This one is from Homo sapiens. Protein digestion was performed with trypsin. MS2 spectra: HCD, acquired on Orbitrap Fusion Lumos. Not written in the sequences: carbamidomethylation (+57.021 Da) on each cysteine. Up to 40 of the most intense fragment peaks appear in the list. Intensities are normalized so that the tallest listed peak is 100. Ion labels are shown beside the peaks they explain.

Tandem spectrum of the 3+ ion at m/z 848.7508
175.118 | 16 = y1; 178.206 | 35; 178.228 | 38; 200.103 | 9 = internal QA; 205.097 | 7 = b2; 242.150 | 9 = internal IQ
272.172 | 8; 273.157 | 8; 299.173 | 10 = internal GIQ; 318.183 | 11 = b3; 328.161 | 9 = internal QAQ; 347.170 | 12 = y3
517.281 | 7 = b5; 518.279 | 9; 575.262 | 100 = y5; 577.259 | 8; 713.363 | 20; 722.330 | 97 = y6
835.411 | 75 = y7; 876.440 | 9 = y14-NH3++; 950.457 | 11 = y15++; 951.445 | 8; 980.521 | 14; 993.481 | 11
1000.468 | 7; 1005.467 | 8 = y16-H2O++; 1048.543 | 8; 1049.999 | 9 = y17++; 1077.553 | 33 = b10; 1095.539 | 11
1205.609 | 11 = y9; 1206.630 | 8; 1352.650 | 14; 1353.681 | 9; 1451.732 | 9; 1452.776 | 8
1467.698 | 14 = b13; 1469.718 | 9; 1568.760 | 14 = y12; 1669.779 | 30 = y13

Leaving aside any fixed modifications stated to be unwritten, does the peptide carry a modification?
Reportable modification: yes; a diglycine remnant of ubiquitin on K14.

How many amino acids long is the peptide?
21 residues in total.

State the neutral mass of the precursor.
The value is 2543.231 Da, the product of (m/z − 1.00728) and 3.

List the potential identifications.
FGIQAQMVTTDFQK(gg)IFPMGDR
ID confidence: firm

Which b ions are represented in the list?
b2, b3, b5, b10 and b13.

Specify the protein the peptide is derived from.
Proteasome subunit beta type-3 (PSMB3, P49720), residues 28 to 48.

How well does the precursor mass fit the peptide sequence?
The theoretical m/z is 848.7506, which gives an error of +0.2 ppm.